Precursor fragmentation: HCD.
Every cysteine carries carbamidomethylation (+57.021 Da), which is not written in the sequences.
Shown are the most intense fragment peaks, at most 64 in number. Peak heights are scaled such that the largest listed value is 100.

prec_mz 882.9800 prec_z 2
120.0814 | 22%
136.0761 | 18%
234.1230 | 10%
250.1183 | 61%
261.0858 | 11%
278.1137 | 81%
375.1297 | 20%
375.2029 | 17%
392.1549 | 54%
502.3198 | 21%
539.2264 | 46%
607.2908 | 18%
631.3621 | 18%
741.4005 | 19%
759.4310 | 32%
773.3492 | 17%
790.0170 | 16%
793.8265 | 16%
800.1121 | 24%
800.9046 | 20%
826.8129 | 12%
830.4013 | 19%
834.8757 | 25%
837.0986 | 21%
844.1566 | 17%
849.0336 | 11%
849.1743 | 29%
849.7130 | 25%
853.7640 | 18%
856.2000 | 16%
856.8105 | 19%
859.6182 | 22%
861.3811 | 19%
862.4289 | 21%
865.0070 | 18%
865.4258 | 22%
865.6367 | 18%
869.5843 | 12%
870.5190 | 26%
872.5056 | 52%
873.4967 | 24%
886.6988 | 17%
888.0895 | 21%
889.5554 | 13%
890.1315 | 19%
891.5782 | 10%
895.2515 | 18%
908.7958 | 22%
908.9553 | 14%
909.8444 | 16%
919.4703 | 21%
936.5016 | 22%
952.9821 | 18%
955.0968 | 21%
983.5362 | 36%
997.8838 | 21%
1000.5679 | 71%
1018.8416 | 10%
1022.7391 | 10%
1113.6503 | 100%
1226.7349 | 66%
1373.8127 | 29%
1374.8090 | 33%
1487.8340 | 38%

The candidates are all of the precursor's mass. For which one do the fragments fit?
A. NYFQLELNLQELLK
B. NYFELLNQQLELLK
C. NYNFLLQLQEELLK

C, i.e. NYNFLLQLQEELLK. b and y ions that find a matching peak: 3 for A, 3 for B and 12 for C.

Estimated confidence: 99%
Ion assignments: 120.0814 -> imm(F); 136.0761 -> imm(Y); 250.1183 -> a2+; 261.0858 -> b2-NH3+; 278.1137 -> b2+; 375.1297 -> b3-NH3+; 375.2029 -> int. NFL; 392.1549 -> b3+; 502.3198 -> y4+; 539.2264 -> b4+; 631.3621 -> y5+; 741.4005 -> y6-H2O+; 759.4310 -> y6+; 872.5056 -> y7+; 983.5362 -> y8-NH3+; 1000.5679 -> y8+; 1113.6503 -> y9+; 1226.7349 -> y10+; 1373.8127 -> y11+; 1374.8090 -> y11+ isotope; 1487.8340 -> y12+